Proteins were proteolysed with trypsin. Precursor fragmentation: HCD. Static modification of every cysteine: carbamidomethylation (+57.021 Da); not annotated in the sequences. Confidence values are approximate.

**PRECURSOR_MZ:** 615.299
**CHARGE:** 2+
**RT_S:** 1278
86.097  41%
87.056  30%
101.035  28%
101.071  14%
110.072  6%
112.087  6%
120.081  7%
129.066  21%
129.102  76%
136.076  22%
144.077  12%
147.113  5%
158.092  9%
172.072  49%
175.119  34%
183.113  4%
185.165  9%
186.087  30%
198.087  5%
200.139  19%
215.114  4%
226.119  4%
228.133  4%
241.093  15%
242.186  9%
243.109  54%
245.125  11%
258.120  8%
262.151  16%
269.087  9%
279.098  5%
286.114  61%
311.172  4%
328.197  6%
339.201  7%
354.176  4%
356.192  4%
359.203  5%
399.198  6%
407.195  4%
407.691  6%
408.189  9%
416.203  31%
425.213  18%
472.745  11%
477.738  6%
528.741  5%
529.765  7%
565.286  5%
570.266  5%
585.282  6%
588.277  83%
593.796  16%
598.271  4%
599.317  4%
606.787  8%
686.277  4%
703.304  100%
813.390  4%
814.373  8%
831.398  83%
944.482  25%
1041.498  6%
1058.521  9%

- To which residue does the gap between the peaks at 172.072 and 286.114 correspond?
  Measured gap 114.042 versus residue mass 114.043: a match to asparagine (N).

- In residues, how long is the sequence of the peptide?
  Residues: 10.

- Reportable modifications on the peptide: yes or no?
  Yes, it carries carbamylation on the N-terminus.

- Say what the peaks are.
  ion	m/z
y1 +R	175.12
y2 +S	262.15
y3 +Y	425.21
y4 +Y	588.28
y5 +D	703.30
y6 +K	831.40
y6++	416.20
y7 +L	944.48
y7++	472.75
y8 +N	1058.52
y8++	529.77
y9++ +A	565.29
b1 +[Carbamyl]-G	101.04
b2 +A	172.07
b3 +N	286.11
b4 +L	399.20
y1-NH3	158.09
y2-NH3	245.13
y3-NH3	408.19
y4-H2O	570.27
y5-NH3	686.28
y6-H2O	813.39
y6-NH3	814.37
y6-H2O++	407.20
y6-NH3++	407.69
y8-NH3	1041.50
b3-NH3	269.09
a2	144.08
a3	258.12
p-NH3++	606.79
AN internal	186.09
NL-CO internal	200.14
NL internal	228.13
LK internal	242.19
DY internal	279.10
imm. L/I	86.10
imm. N	87.06
imm. R-NH3	112.09
imm. Y	136.08

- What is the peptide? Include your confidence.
  [Carbamyl]-GANLKDYYSR
Confidence in the match: 99%
Also possible: none in contention

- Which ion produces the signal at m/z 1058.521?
  m/z 1058.521 corresponds to y8, i.e. the last 8 residues (NLKDYYSR), charge 1+.